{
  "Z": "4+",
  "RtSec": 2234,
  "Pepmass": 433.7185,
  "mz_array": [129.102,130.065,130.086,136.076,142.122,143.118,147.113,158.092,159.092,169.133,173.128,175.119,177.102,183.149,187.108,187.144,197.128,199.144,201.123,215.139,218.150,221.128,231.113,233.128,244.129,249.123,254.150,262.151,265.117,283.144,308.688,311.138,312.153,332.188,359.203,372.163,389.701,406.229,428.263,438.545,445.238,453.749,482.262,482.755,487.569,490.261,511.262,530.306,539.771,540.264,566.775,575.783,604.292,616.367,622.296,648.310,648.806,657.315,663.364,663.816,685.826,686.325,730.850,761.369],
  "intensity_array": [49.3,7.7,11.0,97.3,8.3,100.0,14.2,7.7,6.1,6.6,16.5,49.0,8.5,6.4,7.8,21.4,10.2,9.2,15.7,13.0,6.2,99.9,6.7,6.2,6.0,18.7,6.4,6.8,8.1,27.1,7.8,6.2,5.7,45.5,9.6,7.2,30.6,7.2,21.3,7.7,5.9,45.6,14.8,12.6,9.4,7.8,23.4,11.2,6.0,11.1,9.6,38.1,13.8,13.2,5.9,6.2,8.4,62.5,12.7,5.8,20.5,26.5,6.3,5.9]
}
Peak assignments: {"175.119": "y1", "130.086": "y3^3+", "663.364": "y5", "332.188": "y5^2+", "482.262": "y7^2+", "539.771": "y8^2+", "604.292": "y9^2+", "685.826": "y10^2+", "540.264": "y12^3+", "215.139": "b2", "158.092": "y1-NH3", "197.128": "b2-H2O", "663.816": "b10-H2O^2+", "187.144": "a2", "136.076": "Imm-Y", "686.325": "y10^2+ 13C"}
Peptide: ITFYEDK(+58.01)NFQGRR
Confidence: favoured
Not ruled out: nothing close
Observed mass: 1730.845 Da

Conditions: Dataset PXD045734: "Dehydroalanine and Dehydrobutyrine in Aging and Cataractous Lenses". The sample is from Homo sapiens. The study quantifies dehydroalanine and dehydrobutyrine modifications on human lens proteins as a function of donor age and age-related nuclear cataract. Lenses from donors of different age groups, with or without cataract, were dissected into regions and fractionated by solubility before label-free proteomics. Enzyme: trypsin. Acquired on Q Exactive with HCD.